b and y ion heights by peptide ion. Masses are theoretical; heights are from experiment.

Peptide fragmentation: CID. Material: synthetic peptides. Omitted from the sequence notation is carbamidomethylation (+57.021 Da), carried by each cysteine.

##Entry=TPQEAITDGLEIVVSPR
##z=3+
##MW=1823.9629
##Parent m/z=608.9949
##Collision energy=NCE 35
(175.119,2) y1
(199.108,2) b2
(272.172,32) y2
(279.174,3) y5²⁺
(327.166,2) b3
(335.716,8) y6²⁺
(359.204,76) y3
(400.237,7) y7²⁺
(456.209,3) b4
(456.779,3) y8²⁺
(458.272,100) y4
(485.290,4) y9²⁺
(527.246,9) b5
(542.803,17) y10²⁺
(557.341,65) y5
(593.327,30) y11²⁺
(640.330,28) b6
(649.869,5) y12²⁺
(670.425,32) y6
(685.388,30) y13²⁺
(741.378,5) b7
(799.467,21) y7
(813.938,2) y15²⁺
(856.405,8) b8
(862.465,2) y16²⁺
(912.551,2) y8
(913.426,10) b9
(969.573,1) y9
(1026.510,6) b10
(1084.600,1) y10
(1155.553,28) b11
(1268.637,7) b12
(1367.705,1) b13
$$$$

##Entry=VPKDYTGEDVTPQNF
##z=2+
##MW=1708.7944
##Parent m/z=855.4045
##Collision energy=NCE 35
(280.129,2) y2
(325.223,1) b3
(381.195,1) b7²⁺
(408.188,2) y3
(440.250,1) b4
(503.230,1) b9²⁺
(505.241,61) y4
(603.288,5) b11²⁺
(603.314,5) b5
(606.288,24) y5
(651.814,1) b12²⁺
(704.361,6) b6
(705.357,5) y6
(715.844,5) b13²⁺
(757.344,1) y13²⁺
(761.383,2) b7
(772.865,12) b14²⁺
(805.870,13) y14²⁺
(820.384,5) y7
(890.425,14) b8
(949.426,1) y8
(1005.452,13) b9
(1006.448,9) y9
(1104.521,38) b10
(1107.495,6) y10
(1205.568,100) b11
(1270.559,2) y11
(1302.621,1) b12
(1385.586,1) y12
(1430.680,6) b13
(1513.681,1) y13
(1544.723,1) b14
(1610.733,1) y14
$$$$

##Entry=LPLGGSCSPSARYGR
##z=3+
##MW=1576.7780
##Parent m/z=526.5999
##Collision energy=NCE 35
(175.119,1) y1
(198.106,1) y3²⁺
(211.144,10) b2
(232.140,1) y2
(276.156,1) y4²⁺
(324.228,4) b3
(355.191,1) y6²⁺
(381.250,2) b4
(395.204,1) y3
(403.717,1) y7²⁺
(438.271,1) b5
(447.233,2) y8²⁺
(527.248,1) y9²⁺
(551.305,1) y4
(570.764,5) y10²⁺
(592.298,1) b12²⁺
(599.275,19) y11²⁺
(622.342,1) y5
(627.786,100) y12²⁺
(684.328,92) y13²⁺
(685.334,14) b7
(702.340,1) b14²⁺
(709.374,1) y6
(732.854,19) y14²⁺
(772.366,1) b8
(806.427,1) y7
(869.419,1) b9
(893.459,1) y8
(956.451,1) b10
(1027.488,1) b11
$$$$

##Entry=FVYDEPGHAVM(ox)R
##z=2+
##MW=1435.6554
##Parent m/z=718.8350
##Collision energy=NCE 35
(247.144,4) b2
(322.154,1) y2
(343.674,1) y6²⁺
(392.200,6) y7²⁺
(410.207,2) b3
(421.223,2) y3
(456.721,2) y8²⁺
(473.209,1) b8²⁺
(492.260,6) y4
(514.235,3) y9²⁺
(525.234,5) b4
(558.261,1) b10²⁺
(595.767,29) y10²⁺
(629.319,3) y5
(645.301,5) y11²⁺
(654.277,11) b5
(686.340,100) y6
(751.330,1) b6
(783.393,41) y7
(808.351,1) b7
(912.436,8) y8
(945.410,3) b8
(1016.447,2) b9
(1027.463,6) y9
(1115.516,2) b10
(1190.526,6) y10
(1262.551,2) b11
(1289.594,1) y11
$$$$

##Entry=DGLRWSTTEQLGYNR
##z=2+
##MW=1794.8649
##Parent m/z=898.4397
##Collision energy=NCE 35
(286.140,1) b3
(289.162,1) y2
(440.220,1) y7²⁺
(442.241,2) b4
(452.225,1) y3
(459.227,1) b8²⁺
(490.743,1) y8²⁺
(509.247,2) y4
(541.267,1) y9²⁺
(622.331,2) y5
(628.320,1) b5
(644.320,1) b11²⁺
(715.352,1) b6
(750.389,4) y6
(754.362,1) b13²⁺
(755.873,1) y12²⁺
(811.384,1) b14²⁺
(812.416,1) y13²⁺
(816.400,1) b7
(840.926,100) y14²⁺
(879.432,1) y7
(917.448,1) b8
(980.480,2) y8
(1046.490,4) b9
(1081.527,1) y9
(1168.559,3) y10
(1174.549,1) b10
(1287.633,1) b11
(1344.654,1) b12
(1354.639,3) y11
(1507.718,1) b13
(1621.760,2) b14
$$$$

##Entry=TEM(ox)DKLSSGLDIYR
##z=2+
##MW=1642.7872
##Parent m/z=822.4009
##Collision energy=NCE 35
(231.098,1) b2
(338.182,6) y2
(378.133,3) b3
(411.189,1) b7²⁺
(412.219,1) y7²⁺
(451.266,35) y3
(454.705,3) b8²⁺
(483.216,2) b9²⁺
(493.160,8) b4
(512.277,2) y9²⁺
(566.293,14) y4
(576.325,12) y10²⁺
(597.271,2) b11²⁺
(621.255,12) b5
(633.838,6) y11²⁺
(679.377,6) y5
(707.356,46) y12²⁺
(734.339,27) b6
(735.345,13) b13²⁺
(736.399,25) y6
(771.877,29) y13²⁺
(908.403,9) b8
(910.463,100) y8
(965.424,1) b9
(1023.547,67) y9
(1078.509,3) b10
(1151.642,20) y10
(1193.535,18) b11
(1266.669,11) y11
(1306.620,5) b12
(1413.704,1) y12
(1469.683,6) b13
(1542.747,1) y13
$$$$

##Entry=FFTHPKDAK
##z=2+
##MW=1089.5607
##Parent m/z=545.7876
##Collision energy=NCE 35
(218.150,49) y2
(231.140,1) y4²⁺
(267.129,14) b4²⁺
(279.666,1) y5²⁺
(295.144,7) b2
(333.177,5) y3
(348.195,1) y6²⁺
(379.703,1) b6²⁺
(396.192,6) b3
(398.719,14) y7²⁺
(461.272,2) y4
(472.253,10) y8²⁺
(472.735,10) b8²⁺
(533.251,16) b4
(558.325,30) y5
(630.303,1) b5
(695.383,14) y6
(758.398,5) b6
(796.431,23) y7
(873.425,100) b7
(943.500,2) y8
(944.462,11) b8
$$$$

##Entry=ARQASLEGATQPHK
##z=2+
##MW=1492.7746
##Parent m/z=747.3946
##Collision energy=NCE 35
(228.146,1) b2
(284.172,1) y2
(356.204,1) b3
(369.698,1) y7²⁺
(381.224,17) y3
(407.214,1) b8²⁺
(427.241,2) b4
(434.220,1) y8²⁺
(442.733,1) b9²⁺
(493.257,1) b10²⁺
(509.283,1) y4
(514.273,1) b5
(534.278,1) y10²⁺
(557.286,2) b11²⁺
(605.812,2) b12²⁺
(610.331,5) y5
(627.357,4) b6
(633.826,2) y12²⁺
(674.342,21) b13²⁺
(681.368,1) y6
(711.876,3) y13²⁺
(738.389,100) y7
(756.400,12) b7
(813.421,2) b8
(867.432,4) y8
(884.458,7) b9
(980.516,2) y9
(985.506,7) b10
(1067.548,3) y10
(1113.565,64) b11
(1138.585,1) y11
(1210.617,1) b12
(1266.644,2) y12
(1347.676,3) b13
$$$$

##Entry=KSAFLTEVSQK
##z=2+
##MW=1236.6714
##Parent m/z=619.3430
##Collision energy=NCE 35
(216.134,5) b2
(274.166,1) b5²⁺
(275.171,3) y2
(287.171,3) b3
(295.661,1) y5²⁺
(324.689,1) b6²⁺
(346.185,1) y6²⁺
(362.203,18) y3
(389.211,4) b7²⁺
(434.240,7) b4
(461.272,32) y4
(476.261,2) y8²⁺
(482.261,2) b9²⁺
(511.779,1) y9²⁺
(546.290,2) b10²⁺
(547.324,19) b5
(555.295,2) y10²⁺
(590.314,19) y5
(648.372,7) b6
(691.362,47) y6
(777.414,24) b7
(804.446,40) y7
(876.483,23) b8
(951.515,28) y8
(963.515,10) b9
(1022.552,37) y9
(1091.573,27) b10
(1109.584,100) y10
$$$$

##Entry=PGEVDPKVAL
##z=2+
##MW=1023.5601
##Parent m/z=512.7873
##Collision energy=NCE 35
(155.081,3) b2
(203.139,5) y2
(264.181,1) y5²⁺
(284.124,12) b3
(302.207,2) y3
(362.187,1) b7²⁺
(371.229,1) y7²⁺
(383.193,15) b4
(411.721,12) b8²⁺
(430.302,2) y4
(447.240,18) b9²⁺
(464.261,1) y9²⁺
(498.219,100) b5
(527.355,84) y5
(595.272,1) b6
(642.382,12) y6
(723.367,10) b7
(741.451,8) y7
(822.436,7) b8
(870.493,5) y8
(893.473,5) b9
(927.515,7) y9
$$$$

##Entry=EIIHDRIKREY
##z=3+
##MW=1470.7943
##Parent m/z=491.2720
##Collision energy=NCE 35
(182.081,1) y1
(234.116,1) y3²⁺
(243.134,3) b2
(247.142,1) b4²⁺
(304.656,1) b5²⁺
(311.124,1) y2
(356.218,2) b3
(382.706,1) b6²⁺
(432.756,77) y6²⁺
(439.248,1) b7²⁺
(467.225,2) y3
(490.270,4) y7²⁺
(493.277,1) b4
(503.296,1) b8²⁺
(558.799,100) y8²⁺
(581.346,1) b9²⁺
(595.320,4) y4
(608.304,3) b5
(615.341,75) y9²⁺
(645.867,19) b10²⁺
(708.404,4) y5
(764.405,1) b6
(864.505,1) y6
(877.489,1) b7
(979.532,1) y7
(1005.584,1) b8
$$$$